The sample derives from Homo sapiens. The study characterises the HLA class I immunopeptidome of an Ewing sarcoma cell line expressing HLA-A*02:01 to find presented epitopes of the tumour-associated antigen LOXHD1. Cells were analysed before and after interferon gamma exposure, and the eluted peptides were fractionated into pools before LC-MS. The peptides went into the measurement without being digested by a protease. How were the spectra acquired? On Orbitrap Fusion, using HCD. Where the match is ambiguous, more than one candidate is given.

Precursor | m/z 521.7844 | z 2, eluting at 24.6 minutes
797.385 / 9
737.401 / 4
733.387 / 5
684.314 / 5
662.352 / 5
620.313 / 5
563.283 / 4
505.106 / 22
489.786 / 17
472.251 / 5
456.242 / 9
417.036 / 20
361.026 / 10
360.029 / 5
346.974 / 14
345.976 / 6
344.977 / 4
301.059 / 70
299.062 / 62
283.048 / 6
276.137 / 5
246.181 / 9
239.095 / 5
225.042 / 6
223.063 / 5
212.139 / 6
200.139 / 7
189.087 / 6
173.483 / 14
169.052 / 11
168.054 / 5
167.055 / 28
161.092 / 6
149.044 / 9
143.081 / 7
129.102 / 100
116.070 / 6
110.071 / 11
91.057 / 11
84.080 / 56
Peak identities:
imm K-NH3 84.080
prec-CH4SO²⁺ 489.786
b7 797.385
y2 246.181
b2 189.087
a2 161.092
b6-CH4SO 662.352
b7-CH4SO 733.387
b5-CH4SO 563.283
Ranking:
- STM[Oxidation]KYVAKV | 90%
PTMs: oxidation on M3
Chemical formula: C46H79N11O14S
Calculated monoisotopic mass: 1041.5529 Da
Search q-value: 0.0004
Stretches of unproven order: S1-T2, M3-A7, K8-V9